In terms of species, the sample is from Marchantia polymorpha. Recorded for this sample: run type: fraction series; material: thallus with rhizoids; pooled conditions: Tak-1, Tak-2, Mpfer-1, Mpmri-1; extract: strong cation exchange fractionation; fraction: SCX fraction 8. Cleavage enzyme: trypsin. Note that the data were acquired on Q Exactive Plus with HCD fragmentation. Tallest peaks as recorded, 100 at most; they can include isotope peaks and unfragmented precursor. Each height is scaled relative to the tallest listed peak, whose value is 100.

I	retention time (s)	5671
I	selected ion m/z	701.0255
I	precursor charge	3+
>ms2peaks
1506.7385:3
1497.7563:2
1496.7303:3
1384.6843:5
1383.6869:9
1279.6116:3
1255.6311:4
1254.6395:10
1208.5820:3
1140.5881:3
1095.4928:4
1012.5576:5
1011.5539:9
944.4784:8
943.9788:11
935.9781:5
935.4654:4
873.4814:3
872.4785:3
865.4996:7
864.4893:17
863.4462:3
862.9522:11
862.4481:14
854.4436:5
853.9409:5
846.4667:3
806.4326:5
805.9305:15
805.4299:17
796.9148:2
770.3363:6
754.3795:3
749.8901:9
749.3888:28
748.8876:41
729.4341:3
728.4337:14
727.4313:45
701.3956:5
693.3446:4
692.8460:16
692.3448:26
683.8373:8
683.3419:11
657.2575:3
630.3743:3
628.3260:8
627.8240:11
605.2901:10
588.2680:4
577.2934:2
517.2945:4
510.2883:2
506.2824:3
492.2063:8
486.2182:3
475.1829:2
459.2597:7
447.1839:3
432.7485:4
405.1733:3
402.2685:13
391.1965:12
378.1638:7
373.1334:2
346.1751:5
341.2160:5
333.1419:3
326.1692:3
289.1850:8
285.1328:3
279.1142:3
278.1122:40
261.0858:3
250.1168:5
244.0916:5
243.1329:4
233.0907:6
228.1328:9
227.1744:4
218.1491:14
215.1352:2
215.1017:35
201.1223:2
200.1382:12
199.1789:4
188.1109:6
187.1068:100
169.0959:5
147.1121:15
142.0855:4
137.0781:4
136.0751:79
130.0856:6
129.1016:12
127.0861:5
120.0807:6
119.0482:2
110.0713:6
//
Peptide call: DVYNLLENEFHPLDLAAK [very high]
Chemical formula: C96H145N23O30
Monoisotopic mass: 2100.0528 Da
Precursor mass error: +0.9 ppm
Cleavages seen: 16 of 17
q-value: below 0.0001
Neutral mass: 2100.055 Da
Order not shown by the fragments: D1-V2
Assignments: 187.1068 is a2 | 136.0751 is Y immonium | 727.4313 is y7 | 748.8876 is y13++ | 278.1122 is internal YN | 215.1017 is b2 | 749.3888 is y13++ iso1 | 692.3448 is y12++ | 864.4893 is y8 | 805.4299 is y14++ | 692.8460 is y12++ iso1 | 147.1121 is y1 | 805.9305 is y14++ iso1 | 862.4481 is y15++ | 218.1491 is y2 | 728.4337 is y7 iso1 | 402.2685 is y4 | 391.1965 is internal YNL | 200.1382 is y2-H2O | 129.1016 is y1-H2O | 627.8240 is y11++ | 943.9788 is y16++ | 862.9522 is y15++ iso1 | 683.3419 is y12-H2O++ | 1254.6395 is y11 | 605.2901 is b5 | 1011.5539 is y9 | 1383.6869 is y12 | 228.1328 is internal NL | 749.8901 is y13++ iso2 | 628.3260 is y11++ iso1 | 683.8373 is y12-H2O++ iso1 | 944.4784 is y16++ iso1 | 492.2063 is b4 | 289.1850 is y3 | 378.1638 is b3 | 865.4996 is y8 iso1 | 120.0807 is F immonium | 188.1109 is a2 iso1 | 130.0856 is y1-NH3 | 110.0713 is H immonium | 806.4326 is y14++ iso2 | 854.4436 is y15-NH3++ iso1 | 244.0916 is internal EN | 1012.5576 is y9 iso1 | 1384.6843 is y12 iso1 | 853.9409 is y15-NH3++ | 341.2160 is internal NLL | 250.1168 is internal YN-CO | 199.1789 is internal LL-CO | 935.4654 is y16-NH3++ | 137.0781 is Y immonium iso1 | 432.7485 is y8++ | 693.3446 is y12++ iso2 | 517.2945 is y5 | 243.1329 is internal LE | 227.1744 is internal LL | 588.2680 is b5-NH3 | 279.1142 is internal YN iso1 | 1140.5881 is y10 | 863.4462 is y15++ iso2 | 506.2824 is y9++ | 630.3743 is y6 | 486.2182 is internal LENE | 326.1692 is internal PLD | 729.4341 is y7 iso2 | 285.1328 is internal FH | 475.1829 is b4-NH3 | 373.1334 is internal ENE | 577.2934 is a5 | 201.1223 is y2-NH3 | 510.2883 is internal PLDLA | 796.9148 is y14-NH3++